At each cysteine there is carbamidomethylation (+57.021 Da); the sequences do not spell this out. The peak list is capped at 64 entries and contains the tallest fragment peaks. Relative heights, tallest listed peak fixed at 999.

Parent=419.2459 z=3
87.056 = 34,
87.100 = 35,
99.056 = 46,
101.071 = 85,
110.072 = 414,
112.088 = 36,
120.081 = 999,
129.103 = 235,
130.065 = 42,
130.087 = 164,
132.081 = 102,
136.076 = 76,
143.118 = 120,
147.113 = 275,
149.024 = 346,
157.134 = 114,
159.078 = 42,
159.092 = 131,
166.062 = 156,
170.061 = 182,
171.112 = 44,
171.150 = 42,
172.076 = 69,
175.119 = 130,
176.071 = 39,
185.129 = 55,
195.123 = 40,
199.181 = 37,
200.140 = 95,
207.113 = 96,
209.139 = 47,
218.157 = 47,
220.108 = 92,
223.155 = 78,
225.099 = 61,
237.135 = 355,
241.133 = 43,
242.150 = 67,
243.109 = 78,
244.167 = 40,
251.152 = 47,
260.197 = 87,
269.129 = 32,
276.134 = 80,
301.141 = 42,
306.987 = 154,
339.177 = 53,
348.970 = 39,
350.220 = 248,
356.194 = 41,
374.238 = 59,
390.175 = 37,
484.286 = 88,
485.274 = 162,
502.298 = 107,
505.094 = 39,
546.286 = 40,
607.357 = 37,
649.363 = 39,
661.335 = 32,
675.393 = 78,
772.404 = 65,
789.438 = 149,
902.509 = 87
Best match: VHILGSFQNIK, very high, 99%
PTMs: none
Monoisotopic mass: 1254.7085 Da
Precursor error: +5.9 ppm
Explained intensity: 56%
Bonds covered: 7 of 10
Taxon: Homo sapiens
Neutral mass: 1254.716 Da
Residues the ladder does not order: V1-H2, L4-S6
Ions assigned: 87.056 immonium N, 101.071 immonium Q, 110.072 immonium H, 120.081 immonium F, 129.103 y1-H2O, 130.087 y1-NH3, 143.118 int(LG-CO), 147.113 y1, 171.112 int(LG), 209.139 a2, 223.155 int(HI-CO), 237.135 b2, 243.109 int(QN), 251.152 int(HI), 260.197 y2, 276.134 int(FQ), 350.220 b3, 356.194 int(QNI), 374.238 y3, 390.175 int(FQN), 484.286 y4-H2O, 485.274 y4-NH3, 502.298 y4, 607.357 b6, 649.363 y5

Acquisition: The sample was taken from Homo sapiens. Digestion: trypsin. Acquired on Q Exactive with HCD.